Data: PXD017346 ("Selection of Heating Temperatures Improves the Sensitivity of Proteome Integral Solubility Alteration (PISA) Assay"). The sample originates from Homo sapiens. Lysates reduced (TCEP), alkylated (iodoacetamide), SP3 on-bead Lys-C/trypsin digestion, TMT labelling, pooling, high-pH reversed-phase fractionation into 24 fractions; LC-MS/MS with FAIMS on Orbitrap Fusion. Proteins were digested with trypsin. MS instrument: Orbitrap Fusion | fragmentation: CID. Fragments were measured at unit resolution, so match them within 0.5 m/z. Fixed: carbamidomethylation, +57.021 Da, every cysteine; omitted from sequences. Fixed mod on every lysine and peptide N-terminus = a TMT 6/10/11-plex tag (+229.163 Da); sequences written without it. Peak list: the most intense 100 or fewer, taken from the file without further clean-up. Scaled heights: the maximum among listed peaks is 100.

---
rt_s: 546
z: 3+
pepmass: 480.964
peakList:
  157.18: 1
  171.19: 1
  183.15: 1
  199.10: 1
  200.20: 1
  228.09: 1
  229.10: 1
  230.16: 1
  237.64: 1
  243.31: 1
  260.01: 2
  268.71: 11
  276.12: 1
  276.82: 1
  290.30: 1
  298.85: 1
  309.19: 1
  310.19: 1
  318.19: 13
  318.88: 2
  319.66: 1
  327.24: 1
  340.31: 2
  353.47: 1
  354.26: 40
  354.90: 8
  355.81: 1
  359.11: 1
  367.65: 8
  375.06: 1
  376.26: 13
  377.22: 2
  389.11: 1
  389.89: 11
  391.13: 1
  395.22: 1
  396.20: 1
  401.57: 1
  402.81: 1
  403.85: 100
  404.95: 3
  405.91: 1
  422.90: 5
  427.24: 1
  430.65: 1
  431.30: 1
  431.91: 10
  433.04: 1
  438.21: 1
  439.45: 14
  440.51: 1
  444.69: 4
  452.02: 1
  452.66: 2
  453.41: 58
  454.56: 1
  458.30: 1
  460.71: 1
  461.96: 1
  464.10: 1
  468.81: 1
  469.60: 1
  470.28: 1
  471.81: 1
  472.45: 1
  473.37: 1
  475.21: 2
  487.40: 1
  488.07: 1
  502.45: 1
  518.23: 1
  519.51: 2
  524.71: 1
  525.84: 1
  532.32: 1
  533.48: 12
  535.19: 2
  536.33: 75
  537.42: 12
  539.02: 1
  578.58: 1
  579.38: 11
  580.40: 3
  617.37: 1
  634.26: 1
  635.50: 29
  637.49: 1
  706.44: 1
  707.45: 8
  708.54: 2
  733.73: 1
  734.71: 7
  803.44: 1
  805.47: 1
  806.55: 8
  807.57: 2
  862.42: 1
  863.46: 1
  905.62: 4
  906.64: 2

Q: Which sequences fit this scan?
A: HIVQVVCK
Est. probability: 99%
Lower-ranked matches: none

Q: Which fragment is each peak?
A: {"268.71": "y2 2+", "318.19": "y3 2+", "354.26": "b4 2+", "367.65": "y4 2+", "376.26": "y1", "377.22": "y1 isotope", "403.85": "b5 2+", "422.90": "y5-H2O 2+", "431.91": "y5 2+", "453.41": "b6 2+", "475.21": "p-H2O 3+", "533.48": "b7 2+", "536.33": "y2", "537.42": "y2 isotope", "579.38": "b3", "580.40": "b3 isotope", "635.50": "y3", "707.45": "b4", "708.54": "b4 isotope", "806.55": "b5", "807.57": "b5 isotope", "905.62": "b6", "906.64": "b6 isotope"}

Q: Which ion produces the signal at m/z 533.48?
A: The signal at m/z 533.48 corresponds to b7 2+, namely the first 7 residues (HIVQVVC), charge 2+.